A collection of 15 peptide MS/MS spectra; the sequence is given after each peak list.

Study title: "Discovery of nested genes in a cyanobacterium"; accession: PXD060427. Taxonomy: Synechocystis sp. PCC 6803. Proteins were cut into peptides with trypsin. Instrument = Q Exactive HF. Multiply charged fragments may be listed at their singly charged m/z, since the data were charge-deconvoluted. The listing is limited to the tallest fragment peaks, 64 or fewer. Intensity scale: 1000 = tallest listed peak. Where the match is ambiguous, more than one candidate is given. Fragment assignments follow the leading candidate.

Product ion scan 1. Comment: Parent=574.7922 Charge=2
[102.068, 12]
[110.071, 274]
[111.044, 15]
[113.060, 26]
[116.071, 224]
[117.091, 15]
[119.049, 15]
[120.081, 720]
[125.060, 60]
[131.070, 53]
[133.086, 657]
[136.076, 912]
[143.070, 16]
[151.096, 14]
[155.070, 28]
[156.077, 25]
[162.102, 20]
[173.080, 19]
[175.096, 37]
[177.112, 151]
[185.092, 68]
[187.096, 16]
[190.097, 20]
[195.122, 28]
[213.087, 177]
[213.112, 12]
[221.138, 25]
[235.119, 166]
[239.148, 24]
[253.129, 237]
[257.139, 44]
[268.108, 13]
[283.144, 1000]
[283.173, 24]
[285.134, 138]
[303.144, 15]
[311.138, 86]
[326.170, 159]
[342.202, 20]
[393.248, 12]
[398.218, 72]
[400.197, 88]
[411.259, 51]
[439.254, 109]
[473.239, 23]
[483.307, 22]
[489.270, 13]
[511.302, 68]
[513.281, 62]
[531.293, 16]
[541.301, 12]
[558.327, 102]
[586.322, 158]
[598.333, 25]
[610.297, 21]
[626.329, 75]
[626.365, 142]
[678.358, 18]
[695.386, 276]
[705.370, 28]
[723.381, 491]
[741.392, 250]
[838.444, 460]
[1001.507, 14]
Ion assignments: y1 +P = 116.07, y2 +H = 253.13, y3 +F = 400.20, y4 +L = 513.28, y5 +L = 626.37, y6 +D = 741.39, y7 +P = 838.44, y8 +Y = 1001.51, b2 +FY = 311.14, y2-18 = 235.12, y6-18 = 723.38, a2 = 283.14, int. PD-28 = 185.09, int. PD = 213.09, int. FH-28 = 257.14, int. FH = 285.13, int. PDL = 326.17, int. DLL = 342.20, int. LFH = 398.22, int. PDLL = 439.25, int. DLLF = 489.27, int. LLFH = 511.30, int. PDLLF = 586.32, immonium H = 110.07, immonium F = 120.08, immonium Y = 136.08
Candidate: FYPDLLFHP 0.99

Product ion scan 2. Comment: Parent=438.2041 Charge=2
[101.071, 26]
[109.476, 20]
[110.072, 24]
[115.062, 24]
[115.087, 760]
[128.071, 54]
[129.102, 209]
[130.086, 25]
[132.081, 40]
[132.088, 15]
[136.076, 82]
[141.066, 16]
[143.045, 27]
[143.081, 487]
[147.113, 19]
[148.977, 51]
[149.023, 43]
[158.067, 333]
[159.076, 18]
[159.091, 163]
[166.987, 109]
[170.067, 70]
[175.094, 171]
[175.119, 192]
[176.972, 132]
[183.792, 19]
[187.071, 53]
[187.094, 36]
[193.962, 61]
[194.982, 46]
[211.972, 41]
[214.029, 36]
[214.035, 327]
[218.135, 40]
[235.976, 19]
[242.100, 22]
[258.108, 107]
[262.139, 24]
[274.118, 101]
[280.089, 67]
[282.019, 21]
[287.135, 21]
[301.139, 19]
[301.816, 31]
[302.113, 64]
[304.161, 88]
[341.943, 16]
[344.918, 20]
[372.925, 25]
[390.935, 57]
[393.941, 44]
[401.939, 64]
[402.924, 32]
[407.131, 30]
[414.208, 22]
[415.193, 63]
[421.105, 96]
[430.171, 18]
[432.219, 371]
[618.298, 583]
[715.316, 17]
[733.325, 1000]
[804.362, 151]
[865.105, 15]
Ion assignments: y1 +R = 175.12, y2 +E = 304.16, y3 +Q = 432.22, y4 +W = 618.30, y5 +D = 733.33, y6 +A = 804.36, b2 +AA = 143.08, b3 +D = 258.11, y2-17 = 287.14, y3-18 = 414.21, y3-17 = 415.19, y4-17^2 = 301.14, y5-18 = 715.32, a2 = 115.09, int. AD-28 = 159.08, int. AD = 187.07, int. DW-28 = 274.12, int. DW = 302.11, int. DWQ = 430.17, immonium Q = 101.07, immonium W = 159.09
Candidate: AADWQER 0.99

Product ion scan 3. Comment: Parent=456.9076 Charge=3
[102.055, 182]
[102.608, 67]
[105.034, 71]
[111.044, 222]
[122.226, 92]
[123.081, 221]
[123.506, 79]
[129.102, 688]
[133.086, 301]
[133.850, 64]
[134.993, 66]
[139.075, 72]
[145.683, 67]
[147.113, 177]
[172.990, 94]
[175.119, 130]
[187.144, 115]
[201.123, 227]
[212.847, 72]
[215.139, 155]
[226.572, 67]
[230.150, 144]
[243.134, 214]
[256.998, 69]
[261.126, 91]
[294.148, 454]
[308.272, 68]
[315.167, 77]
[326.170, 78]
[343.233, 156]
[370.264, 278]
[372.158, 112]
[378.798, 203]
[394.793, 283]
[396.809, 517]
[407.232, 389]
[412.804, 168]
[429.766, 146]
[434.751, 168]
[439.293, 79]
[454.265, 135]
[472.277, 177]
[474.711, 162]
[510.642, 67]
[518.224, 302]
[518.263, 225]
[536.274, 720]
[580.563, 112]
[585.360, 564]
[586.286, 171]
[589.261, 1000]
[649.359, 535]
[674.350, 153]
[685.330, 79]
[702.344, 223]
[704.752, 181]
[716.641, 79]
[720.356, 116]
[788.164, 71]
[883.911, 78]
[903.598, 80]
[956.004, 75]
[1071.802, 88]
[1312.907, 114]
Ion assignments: y1 +K = 147.11, y2 +M[Oxidation] = 294.15, y3 +L = 407.23, y4 +E = 536.27, y5 +L = 649.36, b6 = 720.36, y1-18 = 129.10, y2-64 = 230.15, y3-64 = 343.23, y4-64 = 472.28, y4-18 = 518.26, y5-64 = 585.36, b4-18 = 518.22, b5-18 = 589.26, b6-18 = 702.34, a1 = 102.06, int. KDA = 315.17
Candidate: EYKDAILELM[Oxidation]K 0.99

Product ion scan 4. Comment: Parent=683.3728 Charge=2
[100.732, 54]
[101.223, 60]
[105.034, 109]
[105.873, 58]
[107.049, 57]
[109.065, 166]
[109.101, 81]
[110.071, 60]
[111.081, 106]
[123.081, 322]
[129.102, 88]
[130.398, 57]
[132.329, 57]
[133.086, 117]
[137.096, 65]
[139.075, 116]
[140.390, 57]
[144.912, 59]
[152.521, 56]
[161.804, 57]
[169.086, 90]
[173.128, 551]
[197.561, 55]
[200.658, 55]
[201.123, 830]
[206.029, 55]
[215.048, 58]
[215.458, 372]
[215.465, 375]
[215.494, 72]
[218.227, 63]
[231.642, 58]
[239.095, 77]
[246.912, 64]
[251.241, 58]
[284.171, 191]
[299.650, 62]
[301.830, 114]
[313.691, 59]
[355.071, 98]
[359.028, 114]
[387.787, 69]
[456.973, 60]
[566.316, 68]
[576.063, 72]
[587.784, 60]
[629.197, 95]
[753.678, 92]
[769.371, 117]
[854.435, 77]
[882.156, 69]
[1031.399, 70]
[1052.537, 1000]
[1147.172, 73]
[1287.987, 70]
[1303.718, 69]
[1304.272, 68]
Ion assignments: y2 +HK = 284.17, y7 = 854.44, y9 +PT = 1052.54, b2 +TV = 201.12, y1-18 = 129.10, a2 = 173.13, immonium H = 110.07
Candidate: TVLPTIDNLDHK 0.90

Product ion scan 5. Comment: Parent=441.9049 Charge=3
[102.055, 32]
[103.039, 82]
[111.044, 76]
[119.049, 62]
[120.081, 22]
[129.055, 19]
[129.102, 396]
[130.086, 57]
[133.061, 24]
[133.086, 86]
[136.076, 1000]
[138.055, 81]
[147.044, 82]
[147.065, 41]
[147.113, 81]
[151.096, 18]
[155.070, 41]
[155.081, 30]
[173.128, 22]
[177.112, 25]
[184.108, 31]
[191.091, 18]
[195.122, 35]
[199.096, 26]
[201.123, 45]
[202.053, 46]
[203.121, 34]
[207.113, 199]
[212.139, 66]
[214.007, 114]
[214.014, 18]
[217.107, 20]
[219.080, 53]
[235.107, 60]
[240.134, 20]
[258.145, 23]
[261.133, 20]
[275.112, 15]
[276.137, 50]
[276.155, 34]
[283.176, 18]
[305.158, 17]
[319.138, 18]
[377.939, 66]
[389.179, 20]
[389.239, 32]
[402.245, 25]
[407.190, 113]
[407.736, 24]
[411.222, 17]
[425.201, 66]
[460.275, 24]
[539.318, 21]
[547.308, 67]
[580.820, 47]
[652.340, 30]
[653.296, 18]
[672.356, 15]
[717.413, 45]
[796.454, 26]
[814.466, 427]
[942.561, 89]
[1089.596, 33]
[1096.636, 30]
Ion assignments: y1 +K = 147.11, y2 +E = 276.16, y3 +L = 389.24, y3^2 = 195.12, y4 +A = 460.28, y5 +S = 547.31, y7 +GL = 717.41, y8 +P = 814.47, y8^2 = 407.74, y9 +K = 942.56, y10 +M[Oxidation] = 1089.60, y11^2 +A = 580.82, b2 +YA = 235.11, y1-18 = 129.10, y1-17 = 130.09, y2-18 = 258.15, y8-18 = 796.45, y11-64 = 1096.64, a2 = 207.11, int. PG = 155.08, int. LS-28 = 173.13, int. LS = 201.12, int. AM[Oxidation] = 219.08, int. M[Oxidation]K = 276.14, int. KPG = 283.18, int. PGLSAL = 539.32, immonium E = 102.06, immonium Y = 136.08
Candidate: YAM[Oxidation]KPGLSALEK 0.99

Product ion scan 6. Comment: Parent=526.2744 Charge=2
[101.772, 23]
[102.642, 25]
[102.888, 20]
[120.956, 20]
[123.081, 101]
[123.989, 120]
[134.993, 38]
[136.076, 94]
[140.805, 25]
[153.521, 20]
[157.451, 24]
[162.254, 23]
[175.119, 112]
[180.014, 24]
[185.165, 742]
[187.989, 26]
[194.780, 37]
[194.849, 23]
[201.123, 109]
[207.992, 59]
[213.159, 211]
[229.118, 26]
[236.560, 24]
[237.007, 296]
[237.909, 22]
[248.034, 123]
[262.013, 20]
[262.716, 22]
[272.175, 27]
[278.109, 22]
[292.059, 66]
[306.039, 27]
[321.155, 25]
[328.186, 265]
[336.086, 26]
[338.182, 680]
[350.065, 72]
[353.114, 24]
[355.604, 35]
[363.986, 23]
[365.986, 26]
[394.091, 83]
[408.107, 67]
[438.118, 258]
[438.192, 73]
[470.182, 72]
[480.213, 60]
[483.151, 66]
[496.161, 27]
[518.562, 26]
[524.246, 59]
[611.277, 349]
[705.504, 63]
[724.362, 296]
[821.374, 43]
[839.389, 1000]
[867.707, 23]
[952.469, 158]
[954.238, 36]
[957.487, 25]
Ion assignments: y1 +R = 175.12, y2 +Y = 338.18, y4 +AD = 524.25, y5 +S = 611.28, y6 +L = 724.36, y7 +D = 839.39, y8 +L = 952.47, b2 +VL = 213.16, b3 +D = 328.19, y2-17 = 321.16, y7-18 = 821.37, a2 = 185.17, int. LS = 201.12, int. LD = 229.12, immonium Y = 136.08
Candidate: VLDLSADYR 0.99

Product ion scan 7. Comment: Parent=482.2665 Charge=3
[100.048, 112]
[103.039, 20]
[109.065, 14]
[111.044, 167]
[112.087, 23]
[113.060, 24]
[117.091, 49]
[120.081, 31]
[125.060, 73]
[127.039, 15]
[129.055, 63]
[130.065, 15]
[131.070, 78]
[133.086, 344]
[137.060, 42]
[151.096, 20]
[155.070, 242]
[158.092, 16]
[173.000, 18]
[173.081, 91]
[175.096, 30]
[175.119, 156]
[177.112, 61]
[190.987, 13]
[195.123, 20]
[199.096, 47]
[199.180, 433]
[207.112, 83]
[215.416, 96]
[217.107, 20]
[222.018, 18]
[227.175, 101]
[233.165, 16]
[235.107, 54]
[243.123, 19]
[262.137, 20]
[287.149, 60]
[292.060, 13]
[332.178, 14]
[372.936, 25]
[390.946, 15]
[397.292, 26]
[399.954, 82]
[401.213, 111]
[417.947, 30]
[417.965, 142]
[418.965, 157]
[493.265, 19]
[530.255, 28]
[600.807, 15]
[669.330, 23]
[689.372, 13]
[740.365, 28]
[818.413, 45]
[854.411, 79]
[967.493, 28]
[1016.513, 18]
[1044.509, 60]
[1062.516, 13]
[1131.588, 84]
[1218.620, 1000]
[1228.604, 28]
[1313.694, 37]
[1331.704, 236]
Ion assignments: y1 +R = 175.12, y3 +PE = 401.21, y4 +E = 530.26, y9 = 1131.59, y10 +S = 1218.62, y11 +L = 1331.70, b2 +LL = 227.18, y1-17 = 158.09, y5-17 = 669.33, y6-17 = 740.37, y7-17 = 854.41, y8-17 = 967.49, y10-18^2 = 600.81, y11-18 = 1313.69, a2 = 199.18, int. SF-28 = 207.11, int. SF = 235.11, immonium R-17 = 112.09, immonium F = 120.08
Candidate: LLSFINAREPER 0.99

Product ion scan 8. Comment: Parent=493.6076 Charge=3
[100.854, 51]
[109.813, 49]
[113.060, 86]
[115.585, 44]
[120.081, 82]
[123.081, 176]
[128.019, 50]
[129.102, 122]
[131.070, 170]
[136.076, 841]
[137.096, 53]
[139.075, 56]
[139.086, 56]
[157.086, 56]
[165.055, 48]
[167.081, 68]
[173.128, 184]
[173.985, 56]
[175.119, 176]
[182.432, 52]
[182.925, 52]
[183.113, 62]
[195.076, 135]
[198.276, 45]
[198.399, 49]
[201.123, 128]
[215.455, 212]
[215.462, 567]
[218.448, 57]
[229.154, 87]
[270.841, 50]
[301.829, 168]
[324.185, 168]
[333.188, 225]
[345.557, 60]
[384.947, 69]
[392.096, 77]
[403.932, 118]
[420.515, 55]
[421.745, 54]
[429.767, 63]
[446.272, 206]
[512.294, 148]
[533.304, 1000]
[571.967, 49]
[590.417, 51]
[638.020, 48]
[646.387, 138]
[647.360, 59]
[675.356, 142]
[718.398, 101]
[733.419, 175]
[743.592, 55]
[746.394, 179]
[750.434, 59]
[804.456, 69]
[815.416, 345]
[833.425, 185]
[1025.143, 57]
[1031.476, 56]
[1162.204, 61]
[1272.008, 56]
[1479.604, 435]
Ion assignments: y1 +R = 175.12, y3 +SA = 333.19, y4 +L = 446.27, y5 +S = 533.30, y6 +I = 646.39, y7 +S = 733.42, y8 +A = 804.46, b5 = 512.29, b6 +Y = 675.36, b7 +A = 746.39, b8 +S = 833.43, b8-18 = 815.42, a6 = 647.36, a7 = 718.40, int. SI-28 = 173.13, int. SI-18 = 183.11, int. SI = 201.12, immonium Y = 136.08
Candidate: LRANGYASISLSAR 0.99

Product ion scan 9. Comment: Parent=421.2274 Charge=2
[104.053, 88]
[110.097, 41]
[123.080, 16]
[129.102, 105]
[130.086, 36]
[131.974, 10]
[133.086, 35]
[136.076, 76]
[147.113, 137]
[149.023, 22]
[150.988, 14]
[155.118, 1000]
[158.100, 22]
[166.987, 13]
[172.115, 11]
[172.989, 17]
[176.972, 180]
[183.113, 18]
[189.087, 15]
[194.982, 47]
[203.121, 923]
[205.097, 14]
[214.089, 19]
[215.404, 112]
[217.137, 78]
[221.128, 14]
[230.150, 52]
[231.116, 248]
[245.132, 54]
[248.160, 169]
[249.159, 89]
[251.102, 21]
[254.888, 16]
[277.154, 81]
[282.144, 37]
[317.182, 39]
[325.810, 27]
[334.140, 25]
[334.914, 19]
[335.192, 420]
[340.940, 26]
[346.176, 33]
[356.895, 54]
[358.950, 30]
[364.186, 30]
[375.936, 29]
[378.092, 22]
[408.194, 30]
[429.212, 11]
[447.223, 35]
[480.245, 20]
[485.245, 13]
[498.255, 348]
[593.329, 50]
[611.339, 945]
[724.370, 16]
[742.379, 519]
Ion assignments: y1 +K = 147.11, y2 +T = 248.16, y3 +S = 335.19, y4 +Y = 498.26, y5 +L = 611.34, y6 +M = 742.38, b2 +VM = 231.12, y1-18 = 129.10, y1-17 = 130.09, y2-18 = 230.15, y3-18 = 317.18, y4-18 = 480.25, y5-18 = 593.33, y6-18 = 724.37, a2 = 203.12, int. ST = 189.09, int. ML-28 = 217.14, int. ML = 245.13, int. LY-28 = 249.16, int. YS = 251.10, int. LY = 277.15, int. LYS-18 = 346.18, int. LYS = 364.19, int. MLY = 408.19, immonium M = 104.05, immonium Y = 136.08
Candidate: VMLYSTK 0.99

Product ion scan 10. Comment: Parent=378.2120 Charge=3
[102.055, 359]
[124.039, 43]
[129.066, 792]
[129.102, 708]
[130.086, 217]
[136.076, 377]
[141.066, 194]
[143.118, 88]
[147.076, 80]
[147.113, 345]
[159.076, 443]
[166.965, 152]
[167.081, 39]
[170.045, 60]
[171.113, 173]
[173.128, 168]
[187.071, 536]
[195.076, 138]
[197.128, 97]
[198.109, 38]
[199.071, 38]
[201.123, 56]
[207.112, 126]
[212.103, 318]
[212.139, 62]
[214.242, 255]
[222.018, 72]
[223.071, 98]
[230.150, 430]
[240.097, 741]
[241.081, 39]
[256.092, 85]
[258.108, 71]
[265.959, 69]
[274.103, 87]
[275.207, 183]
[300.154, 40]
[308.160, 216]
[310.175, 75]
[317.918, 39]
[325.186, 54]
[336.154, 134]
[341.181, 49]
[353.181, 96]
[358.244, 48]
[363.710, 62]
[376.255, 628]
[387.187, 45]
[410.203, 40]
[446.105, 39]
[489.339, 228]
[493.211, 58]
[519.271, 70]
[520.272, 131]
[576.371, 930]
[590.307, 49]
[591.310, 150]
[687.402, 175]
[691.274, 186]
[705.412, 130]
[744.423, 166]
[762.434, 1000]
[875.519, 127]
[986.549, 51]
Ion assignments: y1 +K = 147.11, y2 +K = 275.21, y3 +T = 376.26, y4 +I = 489.34, y5 +S = 576.37, y6 +E = 705.41, y7 +G = 762.43, y8 +L = 875.52, b2 +EQ = 258.11, y1-18 = 129.10, y1-17 = 130.09, y3-18 = 358.24, y6-18 = 687.40, y7-18 = 744.42, y9-17 = 986.55, b2-18 = 240.10, b2-17 = 241.08, b3-18 = 353.18, b4-18 = 410.20, a1 = 102.06, int. LG-28 = 143.12, int. GE-28 = 159.08, int. LG = 171.11, int. SI-28 = 173.13, int. GE = 187.07, int. SI = 201.12, int. TK-18 = 212.14, int. TK = 230.15, int. GES-18 = 256.09, int. GES = 274.10, int. LGE = 300.15, int. LGES = 387.19
Candidate: EQLGESITKK 0.99

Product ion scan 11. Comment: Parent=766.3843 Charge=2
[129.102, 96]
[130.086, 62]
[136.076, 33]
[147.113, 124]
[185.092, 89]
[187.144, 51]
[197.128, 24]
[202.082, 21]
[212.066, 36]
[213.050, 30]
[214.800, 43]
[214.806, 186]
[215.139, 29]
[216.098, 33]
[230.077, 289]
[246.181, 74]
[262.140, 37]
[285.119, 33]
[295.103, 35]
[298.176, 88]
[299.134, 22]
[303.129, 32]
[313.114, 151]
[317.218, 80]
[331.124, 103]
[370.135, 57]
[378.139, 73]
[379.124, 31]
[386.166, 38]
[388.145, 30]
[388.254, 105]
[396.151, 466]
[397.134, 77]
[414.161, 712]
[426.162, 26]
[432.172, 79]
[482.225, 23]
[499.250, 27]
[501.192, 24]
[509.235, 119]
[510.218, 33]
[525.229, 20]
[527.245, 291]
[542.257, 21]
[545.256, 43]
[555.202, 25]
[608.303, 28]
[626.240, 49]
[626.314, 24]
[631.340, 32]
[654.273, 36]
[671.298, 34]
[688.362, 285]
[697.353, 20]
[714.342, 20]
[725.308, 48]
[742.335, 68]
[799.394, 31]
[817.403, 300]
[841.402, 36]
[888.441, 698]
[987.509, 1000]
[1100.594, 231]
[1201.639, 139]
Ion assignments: y1 +K = 147.11, y2 +V = 246.18, y3 +A = 317.22, y4 +A = 388.25, y6 +NE = 631.34, y7 +G = 688.36, y8 +E = 817.40, y9 +A = 888.44, y10 +V = 987.51, y11 +I = 1100.59, y12 +T = 1201.64, b2 +DN = 230.08, b3 +T = 331.12, b4 +T = 432.17, b5 +I = 545.26, y1-18 = 129.10, y1-17 = 130.09, y8-18 = 799.39, b2-18 = 212.07, b2-17 = 213.05, b3-18 = 313.11, b4-18 = 414.16, b5-18 = 527.25, b6-18 = 626.31, b7-18 = 697.35, a2 = 202.08, a3 = 303.13, int. TI-28 = 187.14, int. TI-18 = 197.13, int. TI = 215.14, int. NT = 216.10, int. NEAA = 386.17
Candidate: DNTTIVAEGNEAAVK 0.99

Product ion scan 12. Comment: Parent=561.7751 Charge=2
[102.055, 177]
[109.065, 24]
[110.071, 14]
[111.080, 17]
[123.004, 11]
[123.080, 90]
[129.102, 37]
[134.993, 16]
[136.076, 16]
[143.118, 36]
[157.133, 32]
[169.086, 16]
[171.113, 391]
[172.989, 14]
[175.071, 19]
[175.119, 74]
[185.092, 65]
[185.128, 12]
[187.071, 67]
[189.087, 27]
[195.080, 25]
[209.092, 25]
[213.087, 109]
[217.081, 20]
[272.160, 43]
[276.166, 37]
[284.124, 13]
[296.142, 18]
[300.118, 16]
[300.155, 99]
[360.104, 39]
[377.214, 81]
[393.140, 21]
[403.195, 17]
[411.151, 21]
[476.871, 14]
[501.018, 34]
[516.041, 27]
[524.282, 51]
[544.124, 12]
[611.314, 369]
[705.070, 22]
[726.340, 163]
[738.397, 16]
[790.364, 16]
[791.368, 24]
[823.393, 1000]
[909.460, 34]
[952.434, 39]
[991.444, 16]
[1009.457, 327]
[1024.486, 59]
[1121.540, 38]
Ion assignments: y1 +R = 175.12, y2 +T = 276.17, y3 +T = 377.21, y4 +F = 524.28, y5 +S = 611.31, y6 +D = 726.34, y7 +P = 823.39, y8 +E = 952.43, y9 +G = 1009.46, b2 +IG = 171.11, b3 +E = 300.16, y7-18^2 = 403.20, y9-18 = 991.44, a2 = 143.12, a3 = 272.16, int. PD-28 = 185.09, int. GE = 187.07, int. PD = 213.09, int. GEP = 284.12, int. PDS = 300.12, immonium E = 102.06
Candidate: IGEPDSFTTR 0.99

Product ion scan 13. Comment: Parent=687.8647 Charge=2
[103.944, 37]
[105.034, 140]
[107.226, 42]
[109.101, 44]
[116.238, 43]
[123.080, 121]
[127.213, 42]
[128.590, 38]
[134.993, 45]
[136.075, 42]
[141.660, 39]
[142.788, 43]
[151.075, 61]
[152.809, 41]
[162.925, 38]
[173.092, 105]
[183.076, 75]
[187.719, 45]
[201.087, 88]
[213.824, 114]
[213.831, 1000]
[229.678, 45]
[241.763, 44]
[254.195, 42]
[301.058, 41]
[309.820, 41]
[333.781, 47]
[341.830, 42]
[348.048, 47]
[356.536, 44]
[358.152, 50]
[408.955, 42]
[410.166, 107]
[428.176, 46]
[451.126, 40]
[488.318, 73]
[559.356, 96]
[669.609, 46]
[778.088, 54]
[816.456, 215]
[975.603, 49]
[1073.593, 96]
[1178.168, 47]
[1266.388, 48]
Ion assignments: y4 = 488.32, y5 +A = 559.36, y7 +EQ = 816.46, y10 +GSL = 1073.59, b2 +EA = 201.09, b2-18 = 183.08, b5-18 = 428.18, a2 = 173.09
Candidate: EATGSLEQASLIR 0.90

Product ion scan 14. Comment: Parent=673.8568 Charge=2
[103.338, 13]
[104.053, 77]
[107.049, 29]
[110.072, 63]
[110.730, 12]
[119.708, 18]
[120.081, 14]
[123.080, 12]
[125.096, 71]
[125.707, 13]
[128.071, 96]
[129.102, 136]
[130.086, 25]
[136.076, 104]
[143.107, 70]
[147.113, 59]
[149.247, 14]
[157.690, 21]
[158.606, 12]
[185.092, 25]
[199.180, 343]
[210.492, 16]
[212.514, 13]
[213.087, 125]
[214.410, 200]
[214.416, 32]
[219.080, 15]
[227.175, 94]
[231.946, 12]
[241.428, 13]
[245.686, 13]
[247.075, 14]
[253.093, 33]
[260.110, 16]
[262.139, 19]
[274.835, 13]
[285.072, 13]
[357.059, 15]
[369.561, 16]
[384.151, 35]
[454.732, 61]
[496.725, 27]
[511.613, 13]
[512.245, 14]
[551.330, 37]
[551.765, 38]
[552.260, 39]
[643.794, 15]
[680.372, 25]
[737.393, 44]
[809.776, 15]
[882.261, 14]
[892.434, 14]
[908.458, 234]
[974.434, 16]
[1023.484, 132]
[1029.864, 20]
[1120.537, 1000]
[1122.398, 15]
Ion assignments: y1 +K = 147.11, y4 +FTR = 551.33, y5 +E = 680.37, y6 +G = 737.39, y8 +GN = 908.46, y8^2 = 454.73, y9 +D = 1023.48, y9^2 = 512.25, y10 +P = 1120.54, b2 +LL = 227.18, y1-18 = 129.10, y1-17 = 130.09, y10-18^2 = 551.77, y10-17^2 = 552.26, a2 = 199.18, int. PD-28 = 185.09, int. PD = 213.09, int. PDGN = 384.15, immonium F = 120.08
Candidate: LLPDGNGEFTRK 0.99

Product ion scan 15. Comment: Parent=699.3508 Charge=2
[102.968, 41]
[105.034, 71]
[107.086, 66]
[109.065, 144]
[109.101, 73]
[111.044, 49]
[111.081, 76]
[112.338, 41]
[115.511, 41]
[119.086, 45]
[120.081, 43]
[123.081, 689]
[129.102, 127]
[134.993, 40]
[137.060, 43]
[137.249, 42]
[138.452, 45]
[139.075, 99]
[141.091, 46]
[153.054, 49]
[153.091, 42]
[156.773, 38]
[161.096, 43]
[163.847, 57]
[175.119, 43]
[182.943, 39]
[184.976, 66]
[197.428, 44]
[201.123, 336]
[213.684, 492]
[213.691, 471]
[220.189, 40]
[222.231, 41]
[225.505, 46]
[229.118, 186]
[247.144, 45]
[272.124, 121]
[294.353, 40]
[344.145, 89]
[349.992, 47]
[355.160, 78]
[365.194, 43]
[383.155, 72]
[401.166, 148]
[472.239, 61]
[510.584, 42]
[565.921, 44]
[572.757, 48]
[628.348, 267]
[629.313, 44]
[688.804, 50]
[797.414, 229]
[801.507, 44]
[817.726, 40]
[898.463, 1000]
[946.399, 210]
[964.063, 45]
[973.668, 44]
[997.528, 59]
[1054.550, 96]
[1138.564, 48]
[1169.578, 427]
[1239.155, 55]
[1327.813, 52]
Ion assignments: y1 +R = 175.12, y7 = 797.41, y8 +T = 898.46, y9 +V = 997.53, y10 +G = 1054.55, y11 +D = 1169.58, b2 +VE = 229.12, b3 +D = 344.15, b4 +G = 401.17, b4-18 = 383.16, a2 = 201.12, int. DGV = 272.12, immonium F = 120.08
Candidate: VEDGVTVFSTSTR 0.99